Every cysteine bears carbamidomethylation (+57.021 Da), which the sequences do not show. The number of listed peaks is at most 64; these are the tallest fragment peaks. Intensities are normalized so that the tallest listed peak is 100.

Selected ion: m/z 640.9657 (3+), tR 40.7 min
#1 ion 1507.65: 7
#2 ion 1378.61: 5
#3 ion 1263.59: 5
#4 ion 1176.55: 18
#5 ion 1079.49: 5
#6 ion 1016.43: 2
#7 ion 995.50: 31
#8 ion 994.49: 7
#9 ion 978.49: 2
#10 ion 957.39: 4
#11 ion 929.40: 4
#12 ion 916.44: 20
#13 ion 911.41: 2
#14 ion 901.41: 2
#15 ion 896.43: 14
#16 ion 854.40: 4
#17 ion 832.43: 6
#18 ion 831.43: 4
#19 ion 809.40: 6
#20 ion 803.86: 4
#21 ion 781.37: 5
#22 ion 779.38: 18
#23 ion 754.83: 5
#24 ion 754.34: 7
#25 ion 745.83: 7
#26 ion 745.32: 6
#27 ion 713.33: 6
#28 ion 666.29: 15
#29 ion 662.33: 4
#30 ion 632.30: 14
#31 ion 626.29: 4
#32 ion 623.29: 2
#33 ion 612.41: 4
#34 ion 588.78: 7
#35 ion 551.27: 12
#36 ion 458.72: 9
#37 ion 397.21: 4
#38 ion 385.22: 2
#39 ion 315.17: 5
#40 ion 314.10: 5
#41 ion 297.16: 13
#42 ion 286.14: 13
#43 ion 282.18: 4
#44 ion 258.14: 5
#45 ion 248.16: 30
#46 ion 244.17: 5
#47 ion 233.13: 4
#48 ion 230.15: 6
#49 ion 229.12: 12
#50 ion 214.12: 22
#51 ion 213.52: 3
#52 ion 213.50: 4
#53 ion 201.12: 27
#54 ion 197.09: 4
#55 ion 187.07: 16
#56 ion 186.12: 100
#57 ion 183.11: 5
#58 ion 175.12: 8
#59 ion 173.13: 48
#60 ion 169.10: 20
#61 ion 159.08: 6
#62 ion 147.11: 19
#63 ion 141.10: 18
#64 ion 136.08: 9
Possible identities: {"NVTVEDSPYHIDSSETK": "99%"}
PTMs: none | Monoisotopic mass: 1919.8749 Da | Intensity explained: 66% | Bonds covered: 13 of 16 | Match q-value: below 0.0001 | Organism: Dreissena polymorpha | Precursor neutral mass: 1919.875 Da
Peak identities:
immonium Y 136.08
y1 147.11
internal VT-28 173.13
internal VT-18 183.11
a2 186.12
b2-17 197.09
internal VT 201.12
b2 214.12
internal VE 229.12
y2-18 230.15
y2 248.16
b3-18 297.16
b3 315.17
b4-17 397.21
y8^2 458.72
y5 551.27
y10^2 588.78
y11-18^2 623.29
internal PYHID 626.29
y11^2 632.30
y6 666.29
internal PYHIDS 713.33
y7 779.38
y14^2 803.86
y15^2 854.40
y8 916.44
y9 1079.49
y10 1176.55
y11 1263.59
y12 1378.61
y13 1507.65

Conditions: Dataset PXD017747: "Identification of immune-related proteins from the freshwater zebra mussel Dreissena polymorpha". The sample was taken from Dreissena polymorpha. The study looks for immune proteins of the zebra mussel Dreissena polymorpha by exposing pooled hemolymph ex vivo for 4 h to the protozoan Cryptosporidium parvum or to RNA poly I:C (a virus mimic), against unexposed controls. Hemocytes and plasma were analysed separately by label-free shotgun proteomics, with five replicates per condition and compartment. Enzyme used for proteolysis: trypsin. Instrument used: Q Exactive HF.